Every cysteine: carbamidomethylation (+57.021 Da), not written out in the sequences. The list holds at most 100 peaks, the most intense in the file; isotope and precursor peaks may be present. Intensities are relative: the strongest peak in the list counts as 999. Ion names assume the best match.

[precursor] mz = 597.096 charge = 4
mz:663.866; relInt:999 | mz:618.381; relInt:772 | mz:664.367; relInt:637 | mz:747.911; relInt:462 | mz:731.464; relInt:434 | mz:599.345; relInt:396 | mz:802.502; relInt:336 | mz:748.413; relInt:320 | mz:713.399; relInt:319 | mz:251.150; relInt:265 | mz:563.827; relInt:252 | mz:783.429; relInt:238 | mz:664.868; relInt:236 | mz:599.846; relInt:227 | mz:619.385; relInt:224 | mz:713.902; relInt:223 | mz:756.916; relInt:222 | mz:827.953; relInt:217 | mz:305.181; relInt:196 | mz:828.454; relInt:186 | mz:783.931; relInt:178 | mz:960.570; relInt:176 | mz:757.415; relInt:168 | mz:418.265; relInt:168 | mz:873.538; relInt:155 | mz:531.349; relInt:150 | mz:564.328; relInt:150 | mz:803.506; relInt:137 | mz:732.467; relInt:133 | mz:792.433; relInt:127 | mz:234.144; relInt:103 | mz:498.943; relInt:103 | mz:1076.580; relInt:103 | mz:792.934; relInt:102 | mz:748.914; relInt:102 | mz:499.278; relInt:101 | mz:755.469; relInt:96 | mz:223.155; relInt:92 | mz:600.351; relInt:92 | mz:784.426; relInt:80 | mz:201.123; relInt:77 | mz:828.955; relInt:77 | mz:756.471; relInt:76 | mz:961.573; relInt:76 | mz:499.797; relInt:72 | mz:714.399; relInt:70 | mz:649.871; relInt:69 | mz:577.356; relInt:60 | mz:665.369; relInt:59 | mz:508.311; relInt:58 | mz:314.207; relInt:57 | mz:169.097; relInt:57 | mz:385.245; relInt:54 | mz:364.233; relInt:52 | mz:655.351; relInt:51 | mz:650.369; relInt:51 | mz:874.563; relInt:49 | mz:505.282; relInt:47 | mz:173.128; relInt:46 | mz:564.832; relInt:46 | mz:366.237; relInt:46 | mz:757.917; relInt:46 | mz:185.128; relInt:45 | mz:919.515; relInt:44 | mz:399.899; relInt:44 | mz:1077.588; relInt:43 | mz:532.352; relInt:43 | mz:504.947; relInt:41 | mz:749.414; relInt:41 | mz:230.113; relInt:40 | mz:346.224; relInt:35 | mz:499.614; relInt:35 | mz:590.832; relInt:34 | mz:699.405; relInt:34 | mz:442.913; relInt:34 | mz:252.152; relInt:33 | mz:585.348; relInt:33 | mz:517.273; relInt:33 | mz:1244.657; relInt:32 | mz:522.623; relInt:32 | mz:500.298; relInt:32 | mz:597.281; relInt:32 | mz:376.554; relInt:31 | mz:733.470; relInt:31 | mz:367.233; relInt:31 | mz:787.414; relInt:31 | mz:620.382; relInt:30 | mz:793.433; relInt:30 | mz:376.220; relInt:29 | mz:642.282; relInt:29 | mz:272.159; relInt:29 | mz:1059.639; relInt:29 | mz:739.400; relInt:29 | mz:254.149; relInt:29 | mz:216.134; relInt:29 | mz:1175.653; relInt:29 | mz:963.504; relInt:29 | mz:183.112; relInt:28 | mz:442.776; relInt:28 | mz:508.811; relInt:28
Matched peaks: 234.144 [y2] | 305.181 [y3] | 418.265 [y4] | 531.349 [y5] | 618.381 [y6] | 731.464 [y7] | 366.237 [y7(2+)] | 802.502 [y8] | 873.538 [y9] | 960.570 [y10] | 1059.639 [y11] | 251.150 [b2] | 364.233 [b3] | 577.356 [b5] | 442.776 [b8(2+)] | 499.797 [b9(2+)] | 563.827 [b10(2+)] | 376.220 [b10(3+)] | 599.345 [b11(2+)] | 399.899 [b11(3+)] | 663.866 [b12(2+)] | 442.913 [b12(3+)] | 713.399 [b13(2+)] | 756.916 [b14(2+)] | 504.947 [b14(3+)] | 792.433 [b15(2+)] | 827.953 [b16(2+)] | 216.134 [y2-H2O] | 201.123 [y4-NH3(2+)] | 346.224 [b3-H2O] | 590.832 [b11-NH3(2+)] | 655.351 [b12-NH3(2+)] | 747.911 [b14-H2O(2+)] | 783.429 [b15-H2O(2+)] | 223.155 [a2] | 185.128 [int. AI] | 230.113 [int. SAA] | 254.149 [int. AIS-H2O] | 272.159 [int. AIS] | 314.207 [int. ISL] | 385.245 [int. AISL] | 252.152 [b2 13C] | 376.554 [b10(3+) 13C] | 500.298 [b9(2+) 13C] | 505.282 [b14(3+) 13C] | 532.352 [y5 13C] | 564.328 [b10(2+) 13C] | 564.832 [b10(2+) 13C2] | 599.846 [b11(2+) 13C] | 600.351 [b11(2+) 13C2] | 619.385 [y6 13C] | 664.367 [b12(2+) 13C] | 664.868 [b12(2+) 13C2] | 665.369 [b12(2+) 13C3] | 713.902 [b13(2+) 13C] | 714.399 [b13(2+) 13C2] | 732.467 [y7 13C] | 733.470 [y7 13C2] | 748.413 [b14-H2O(2+) 13C] | 748.914 [b14-H2O(2+) 13C2] | 749.414 [b14-H2O(2+) 13C3] | 757.415 [b14(2+) 13C] | 757.917 [b14(2+) 13C2] | 783.931 [b15-H2O(2+) 13C] | 784.426 [b15-H2O(2+) 13C2] | 792.934 [b15(2+) 13C] | 793.433 [b15(2+) 13C2] | 803.506 [y8 13C] | 828.454 [b16(2+) 13C] | 828.955 [b16(2+) 13C2] | 961.573 [y10 13C]
Match: HLLGRPPINQAEVSAAISLIASK (0.99)
Elemental formula: C106H181N31O31
Monoisotopic mass: 2384.3540 Da
Bond coverage: 17 of 22
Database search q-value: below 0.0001
Neutral mass: 2384.355 Da

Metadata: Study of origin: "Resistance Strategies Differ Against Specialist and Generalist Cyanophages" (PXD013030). Sample details: organism: Synechococcus; treatment: uninfected. Enzyme used for proteolysis: trypsin. MS/MS on Q Exactive, fragmentation by HCD.